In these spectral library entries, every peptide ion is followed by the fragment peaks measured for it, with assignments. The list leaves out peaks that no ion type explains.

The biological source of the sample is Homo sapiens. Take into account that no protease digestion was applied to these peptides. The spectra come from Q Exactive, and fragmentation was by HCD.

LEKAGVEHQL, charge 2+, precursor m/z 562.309
84.0449 31 immonium E-H2O
84.0814 61 immonium K-NH3
86.0970 100 immonium L/I
101.0713 31 immonium Q
102.0553 22 immonium E
110.0716 40 immonium H
132.1021 21 y1
215.1389 51 a2
228.1348 10 internal-AGV
242.1498 20 y2-H2O
243.1338 46 b2
260.1595 12 y2
397.2180 16 y3
441.2467 74 y8++
442.2659 24 b4
494.2372 10 internal-VEHQ
496.7641 40 b9++
505.7713 22 y9++
526.2626 13 y4
682.3517 38 y6
736.3690 10 y7-NH3
753.3891 52 y7
864.4642 24 b8
881.4849 36 y8
P(correct): 0.99